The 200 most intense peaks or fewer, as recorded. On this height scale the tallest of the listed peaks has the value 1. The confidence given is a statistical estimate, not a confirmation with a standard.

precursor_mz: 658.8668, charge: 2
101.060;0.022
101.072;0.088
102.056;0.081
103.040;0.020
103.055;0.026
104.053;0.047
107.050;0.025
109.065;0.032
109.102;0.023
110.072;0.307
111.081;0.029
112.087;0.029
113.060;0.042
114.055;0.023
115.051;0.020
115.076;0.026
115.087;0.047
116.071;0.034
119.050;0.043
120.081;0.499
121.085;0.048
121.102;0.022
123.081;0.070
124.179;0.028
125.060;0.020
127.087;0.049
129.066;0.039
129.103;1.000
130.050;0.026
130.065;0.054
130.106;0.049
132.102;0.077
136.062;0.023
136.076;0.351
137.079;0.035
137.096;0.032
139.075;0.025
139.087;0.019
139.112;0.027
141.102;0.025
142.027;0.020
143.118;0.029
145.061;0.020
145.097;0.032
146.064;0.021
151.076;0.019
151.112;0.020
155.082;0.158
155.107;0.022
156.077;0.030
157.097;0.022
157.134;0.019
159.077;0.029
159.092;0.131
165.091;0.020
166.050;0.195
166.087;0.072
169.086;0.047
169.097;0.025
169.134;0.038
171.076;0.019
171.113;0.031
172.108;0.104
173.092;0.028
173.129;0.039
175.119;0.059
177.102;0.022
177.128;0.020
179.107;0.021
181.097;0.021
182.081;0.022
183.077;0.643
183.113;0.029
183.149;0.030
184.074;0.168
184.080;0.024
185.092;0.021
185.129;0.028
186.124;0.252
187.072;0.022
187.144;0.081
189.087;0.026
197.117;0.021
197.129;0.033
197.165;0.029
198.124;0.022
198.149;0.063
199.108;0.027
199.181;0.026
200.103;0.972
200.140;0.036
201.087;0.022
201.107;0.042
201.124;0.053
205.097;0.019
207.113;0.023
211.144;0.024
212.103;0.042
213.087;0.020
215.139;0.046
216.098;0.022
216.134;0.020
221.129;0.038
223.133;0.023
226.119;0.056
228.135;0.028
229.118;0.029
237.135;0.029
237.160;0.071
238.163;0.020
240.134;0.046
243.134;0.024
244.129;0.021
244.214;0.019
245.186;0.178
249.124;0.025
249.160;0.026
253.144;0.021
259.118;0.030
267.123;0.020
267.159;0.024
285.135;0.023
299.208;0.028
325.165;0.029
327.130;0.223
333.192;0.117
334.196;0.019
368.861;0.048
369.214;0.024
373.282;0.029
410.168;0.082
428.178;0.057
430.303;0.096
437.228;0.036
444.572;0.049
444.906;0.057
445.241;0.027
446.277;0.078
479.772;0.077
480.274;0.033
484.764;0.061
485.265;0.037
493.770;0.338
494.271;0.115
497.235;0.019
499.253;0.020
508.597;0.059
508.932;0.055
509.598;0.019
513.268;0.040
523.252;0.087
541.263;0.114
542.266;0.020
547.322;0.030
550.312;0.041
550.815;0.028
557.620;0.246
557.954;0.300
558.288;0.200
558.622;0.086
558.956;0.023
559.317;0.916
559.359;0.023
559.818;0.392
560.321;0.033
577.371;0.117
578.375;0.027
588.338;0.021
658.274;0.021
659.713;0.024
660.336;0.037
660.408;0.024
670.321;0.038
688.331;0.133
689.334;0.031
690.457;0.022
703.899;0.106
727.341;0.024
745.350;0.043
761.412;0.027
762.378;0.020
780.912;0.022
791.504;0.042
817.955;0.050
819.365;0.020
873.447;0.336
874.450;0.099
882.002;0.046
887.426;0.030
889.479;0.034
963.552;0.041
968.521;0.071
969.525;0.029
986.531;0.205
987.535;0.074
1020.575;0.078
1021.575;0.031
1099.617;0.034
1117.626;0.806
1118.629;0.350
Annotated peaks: y1 +I at 132.102 | y2 +I at 245.186 | y3 +K at 373.282 | y4 +G at 430.303 | y5 +F at 577.371 | y6 +I at 690.457 | y7 +T at 791.504 | y9 +GD at 963.552 | y10 +G at 1020.575 | y11 +P at 1117.626 | y11²⁺ at 559.317 | b2 +AQ at 200.103 | b9 at 887.426 | y11-H2O at 1099.617 | y11-H2O²⁺ at 550.312 | b2-NH3 at 183.077 | a2 at 172.108 | int PGG at 212.103 | int GKI at 299.208 | int PGGD at 327.130 | int FGK at 333.192 | int PGGDT at 428.178 | int IFGK at 446.277 | int PGGDTI at 541.263 | imm(Q) at 101.072 | imm(F) at 120.081 | imm(F)+i at 121.085 | b2+i at 201.107 | int FGK+i at 334.196 | int PGGDTI+i at 542.266 | y11-H2O²⁺+i at 550.815 | y11²⁺+i at 559.818 | y11²⁺+2i at 560.321 | y5+i at 578.375 | y10+i at 1021.575 | y11+i at 1118.629
Suggested sequence: AQPGGDTIFGKII
Estimated confidence: 99%
Alternative assignments: none found
Mods: none
Explained intensity: 40%
Bonds covered: 10 of 12
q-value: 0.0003
From protein: Adenosine 5'-monophosphoramidase HINT1 (Hint1, P70349)
Residues: 11-23
Neutral mass: 1315.719 Da
Stretches of unproven order: A1-Q2, G5-D6

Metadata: The sample originates from Mus musculus. Conditions of this sample: material: brain; strain: C57BL/KS; genotype: Lepr db/+; health: lean control; time: age 15 weeks. Undigested sample; no protease applied. The fragments were produced by HCD.